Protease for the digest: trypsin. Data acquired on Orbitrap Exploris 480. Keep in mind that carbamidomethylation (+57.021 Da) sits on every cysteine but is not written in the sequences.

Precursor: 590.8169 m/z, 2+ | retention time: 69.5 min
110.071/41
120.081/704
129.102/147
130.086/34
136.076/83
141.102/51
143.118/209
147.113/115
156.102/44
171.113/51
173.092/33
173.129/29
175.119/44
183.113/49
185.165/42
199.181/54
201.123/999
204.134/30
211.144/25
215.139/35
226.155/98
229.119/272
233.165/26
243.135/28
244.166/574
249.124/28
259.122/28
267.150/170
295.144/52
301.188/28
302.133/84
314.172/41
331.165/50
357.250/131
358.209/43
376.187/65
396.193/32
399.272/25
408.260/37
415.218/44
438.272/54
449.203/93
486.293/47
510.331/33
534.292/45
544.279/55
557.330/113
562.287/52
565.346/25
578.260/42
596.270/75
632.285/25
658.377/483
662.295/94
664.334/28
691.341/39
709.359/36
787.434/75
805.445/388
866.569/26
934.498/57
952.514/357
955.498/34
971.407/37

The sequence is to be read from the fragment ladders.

A precursor at m/z 590.8169 with charge 2+ means a neutral mass of 1179.619 Da.

Start at 19.018 (water plus a proton) and follow the y series from the C-terminus:
y1 147.113: +128.095 = K
y2 244.166: +97.053 = P
y3 357.250: +113.084 = L/I
y4 486.293: +129.043 = E
y5 557.330: +71.037 = A
y6 658.377: +101.047 = T
y7 805.445: +147.068 = F
y8 952.514: +147.069 = F
Step from the last y ion to MH+: 228.11 = a mass that would fit D + L/I, or E + V, or M + P

Reading from the N-terminal end, the b series starts at a proton (1.007):
b2 229.119: +228.112 = a mass that would fit D + L/I, or E + V, or M + P
b3 376.187: +147.068 = F

The steps fix [228.112 Da]FFTAELPK, where a mass stands for residues that they leave open. L is written for L/I.

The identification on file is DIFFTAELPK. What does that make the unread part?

228.112 = DI (calculated 228.111)
Calculated mass 1179.618 Da; observed 1179.619 Da.

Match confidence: 99%
Annotated peaks: {"201.123": "a_2", "120.081": "immonium F", "244.166": "y_2", "658.377": "y_6", "805.445": "y_7", "952.514": "y_8", "229.119": "b_2", "267.150": "internal-FF-CO", "129.102": "y_1-H2O", "357.250": "y_3", "147.113": "y_1", "557.330": "y_5", "226.155": "y_2-H2O", "449.203": "internal-FTAE", "302.133": "internal-TAE", "787.434": "y_7-H2O", "376.187": "b_3", "934.498": "y_8-H2O", "295.144": "internal-FF", "486.293": "y_4", "415.218": "internal-TAEL", "314.172": "internal-AEL", "215.139": "internal-EL-CO", "130.086": "y_1-NH3", "173.092": "internal-TA", "396.193": "internal-FFT", "249.124": "internal-FT", "243.135": "internal-EL", "211.144": "internal-LP"}